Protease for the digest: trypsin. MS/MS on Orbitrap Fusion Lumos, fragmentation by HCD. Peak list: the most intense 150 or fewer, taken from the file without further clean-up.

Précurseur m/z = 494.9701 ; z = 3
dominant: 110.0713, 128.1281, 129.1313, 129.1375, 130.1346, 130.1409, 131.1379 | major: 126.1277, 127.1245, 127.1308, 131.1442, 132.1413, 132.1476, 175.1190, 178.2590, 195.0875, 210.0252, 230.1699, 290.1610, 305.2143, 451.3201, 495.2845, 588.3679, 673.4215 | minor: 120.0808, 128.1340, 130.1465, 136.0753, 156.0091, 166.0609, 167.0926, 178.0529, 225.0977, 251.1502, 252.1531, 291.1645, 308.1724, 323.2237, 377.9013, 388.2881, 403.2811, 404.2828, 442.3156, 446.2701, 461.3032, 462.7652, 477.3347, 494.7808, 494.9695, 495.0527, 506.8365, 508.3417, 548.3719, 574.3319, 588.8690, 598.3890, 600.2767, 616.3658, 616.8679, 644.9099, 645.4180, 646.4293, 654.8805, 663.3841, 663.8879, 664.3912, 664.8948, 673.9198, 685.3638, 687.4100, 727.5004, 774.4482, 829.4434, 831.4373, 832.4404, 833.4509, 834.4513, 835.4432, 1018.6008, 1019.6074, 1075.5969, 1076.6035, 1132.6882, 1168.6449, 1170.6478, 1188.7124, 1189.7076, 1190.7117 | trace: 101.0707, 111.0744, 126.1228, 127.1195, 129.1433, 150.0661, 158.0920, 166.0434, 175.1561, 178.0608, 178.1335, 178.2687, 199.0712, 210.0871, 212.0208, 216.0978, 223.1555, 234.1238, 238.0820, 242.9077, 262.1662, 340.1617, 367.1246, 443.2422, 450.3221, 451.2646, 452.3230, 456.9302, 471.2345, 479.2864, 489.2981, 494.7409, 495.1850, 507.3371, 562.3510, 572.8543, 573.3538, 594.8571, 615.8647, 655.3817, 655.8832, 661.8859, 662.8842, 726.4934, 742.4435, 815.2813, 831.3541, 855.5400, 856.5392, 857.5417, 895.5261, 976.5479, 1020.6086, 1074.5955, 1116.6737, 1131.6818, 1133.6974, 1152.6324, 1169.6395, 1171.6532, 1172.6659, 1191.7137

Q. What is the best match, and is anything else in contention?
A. HGLYEK(+304.21)K(+304.21) (near certain, 99%)

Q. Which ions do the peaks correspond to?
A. immonium H 110.0713 | immonium H 13C 111.0744 | tag reporter 126.1228 | tag reporter 126.1277 | tag reporter 127.1195 | tag reporter 127.1245 | tag reporter 127.1308 | tag reporter 128.1281 | tag reporter 128.1340 | tag reporter 129.1313 | tag reporter 129.1375 | tag reporter 129.1433 | tag reporter 130.1346 | tag reporter 130.1409 | tag reporter 130.1465 | tag reporter 131.1379 | tag reporter 131.1442 | tag reporter 132.1413 | tag reporter 132.1476 | immonium Y 136.0753 | a2 167.0926 | b2 195.0875 | b3-18 290.1610 | b3-18 13C 291.1645 | tag ion 305.2143 | b3 308.1724 | y2^2+ 442.3156 | a4 443.2422 | y1 451.3201 | y1 13C 452.3230 | b4 471.2345 | parent-17^3+ 489.2981 | parent^3+ 494.9695 | y3^2+ 506.8365 | y3^2+ 13C 507.3371 | y4^2+ 588.3679 | y4^2+ 13C 588.8690 | b5 600.2767 | y5^2+ 644.9099 | y6^2+ 673.4215 | y6^2+ 13C 673.9198

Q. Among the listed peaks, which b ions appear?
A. b2, b3, b4 and b5.

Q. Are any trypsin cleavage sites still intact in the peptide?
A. 1: after K6.

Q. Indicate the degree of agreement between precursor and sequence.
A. m/z (calc) = 494.9690; error = +2.2 ppm.